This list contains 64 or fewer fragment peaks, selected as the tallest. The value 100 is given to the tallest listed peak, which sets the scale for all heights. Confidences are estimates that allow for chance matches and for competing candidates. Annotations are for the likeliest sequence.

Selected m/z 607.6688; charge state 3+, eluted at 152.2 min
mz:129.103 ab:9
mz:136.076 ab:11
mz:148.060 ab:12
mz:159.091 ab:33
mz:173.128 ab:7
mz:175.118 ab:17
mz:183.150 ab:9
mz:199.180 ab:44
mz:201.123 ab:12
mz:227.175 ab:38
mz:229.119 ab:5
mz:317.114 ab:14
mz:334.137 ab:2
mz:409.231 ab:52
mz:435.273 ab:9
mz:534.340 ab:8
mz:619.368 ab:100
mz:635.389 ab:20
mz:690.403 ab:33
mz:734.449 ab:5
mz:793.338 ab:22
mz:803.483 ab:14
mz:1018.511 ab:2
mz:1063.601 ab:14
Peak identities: y1 175.118, y3 409.231, y5 619.368, y6 690.403, y7 803.483, y9 1063.601, b2 227.175, b9 1018.511, a2 199.180, internal-VE-CO 201.123, internal-VE 229.119, Y immonium 136.076
Proposed peptide: LLVETDSPYLAPIPHR, probability 0.90
Modifications: none
Molecular formula: C84H133N21O24
Intensity explained: 70%
Bonds covered: 7 of 15
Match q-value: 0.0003
Source protein: tRNA D-aminoacylase (ycfH, Q88LG6)
Taxon: Pseudomonas putida
Observed mass: 1819.985 Da
Residues the ladder does not order: V3-S7, P8-Y9, P12-I13, P14-H15

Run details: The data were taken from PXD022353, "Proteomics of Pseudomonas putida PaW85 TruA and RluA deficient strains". Species sampled: Pseudomonas putida KT2440. Conditions of this sample: strain: PaW85 (KT2440 isogenic); material: whole cells; genotype: rluA deletion; medium: M9 glucose + casamino acids; time: mid-log phase. The digesting enzyme was trypsin. The peptides were measured on LTQ Orbitrap XL.